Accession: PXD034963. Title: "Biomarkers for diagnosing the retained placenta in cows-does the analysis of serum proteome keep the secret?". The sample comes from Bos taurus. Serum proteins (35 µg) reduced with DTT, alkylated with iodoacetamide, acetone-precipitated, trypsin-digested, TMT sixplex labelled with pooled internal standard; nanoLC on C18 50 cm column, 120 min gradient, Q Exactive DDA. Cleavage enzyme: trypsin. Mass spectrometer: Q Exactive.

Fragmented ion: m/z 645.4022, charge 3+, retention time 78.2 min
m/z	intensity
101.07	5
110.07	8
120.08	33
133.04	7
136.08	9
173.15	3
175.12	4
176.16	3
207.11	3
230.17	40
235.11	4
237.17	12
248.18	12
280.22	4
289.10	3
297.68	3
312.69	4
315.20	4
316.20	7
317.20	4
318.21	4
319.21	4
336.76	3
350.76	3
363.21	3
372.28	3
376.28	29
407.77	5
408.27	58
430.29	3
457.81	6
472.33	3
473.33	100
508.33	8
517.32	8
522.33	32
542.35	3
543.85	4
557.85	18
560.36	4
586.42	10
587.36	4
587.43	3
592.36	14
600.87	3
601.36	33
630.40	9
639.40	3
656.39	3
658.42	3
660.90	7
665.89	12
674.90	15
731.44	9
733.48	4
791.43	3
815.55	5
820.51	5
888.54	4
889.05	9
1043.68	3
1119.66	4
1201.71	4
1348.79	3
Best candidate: [TMT6plex]-K[TMT6plex]LDVEASFLPK[TMT6plex] [0.99]
Modified residues: a TMT 6/10/11-plex tag on the N-terminus, a TMT 6/10/11-plex tag on K1 and a TMT 6/10/11-plex tag on K11
Precursor mass error: -0.5 ppm
Matched intensity: 72%
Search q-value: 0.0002
Observed mass: 1933.185 Da
Residues the ladder does not order: none
Peak assignments: 376.28 y(1), 473.33 y(2), 237.17 y(2)(2+), 586.42 y(3), 733.48 y(4), 820.51 y(5), 1119.66 y(8), 587.43 b(1), 350.76 b(2)(2+), 815.55 b(3), 408.27 b(3)(2+), 457.81 b(4)(2+), 522.33 b(5)(2+), 557.85 b(6)(2+), 1201.71 b(7), 601.36 b(7)(2+), 1348.79 b(8), 674.90 b(8)(2+), 731.44 b(9)(2+), 592.36 b(7)-18(2+), 665.89 b(8)-18(2+), 639.40 precursor-18(3+), 207.11 int SF-28, 235.11 int SF, 120.08 Imm-F, 230.17 intact tag